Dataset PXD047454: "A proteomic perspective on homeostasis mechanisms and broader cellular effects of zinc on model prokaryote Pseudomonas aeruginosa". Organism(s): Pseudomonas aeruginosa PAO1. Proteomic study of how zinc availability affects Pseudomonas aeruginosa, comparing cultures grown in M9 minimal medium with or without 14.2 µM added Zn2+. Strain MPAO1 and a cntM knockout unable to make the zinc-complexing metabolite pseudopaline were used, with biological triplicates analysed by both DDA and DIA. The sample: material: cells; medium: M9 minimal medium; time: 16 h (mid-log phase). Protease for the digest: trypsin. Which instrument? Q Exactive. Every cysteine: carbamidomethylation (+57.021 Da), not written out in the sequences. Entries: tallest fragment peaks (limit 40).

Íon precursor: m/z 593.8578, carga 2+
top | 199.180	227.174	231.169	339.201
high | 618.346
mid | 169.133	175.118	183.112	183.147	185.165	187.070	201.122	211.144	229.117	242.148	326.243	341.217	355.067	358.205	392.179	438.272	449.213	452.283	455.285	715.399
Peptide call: LIVEYPLQVL (prob. 99%)
Mods: none
Chemical formula: C58H95N11O15
Explained intensity: 81%
Backbone bonds with an ion: 6 of 9
Protein: Tyrosine porin OpdT (opdT, Q9I0X7)
Position in protein: 439-448
Measured neutral mass: 1185.701 Da
Residues the ladder does not order: L7-Q8, V9-L10
Identified fragments:
int PL-CO	183.147
a2	199.180
int VE-CO	201.122
int PL	211.144
b2	227.174
int VE	229.117
y2	231.169
int LQ	242.148
b3	326.243
int PLQ	339.201
y3-H2O	341.217
int VEY	392.179
int PLQV	438.272
b4	455.285
b5	618.346
b6	715.399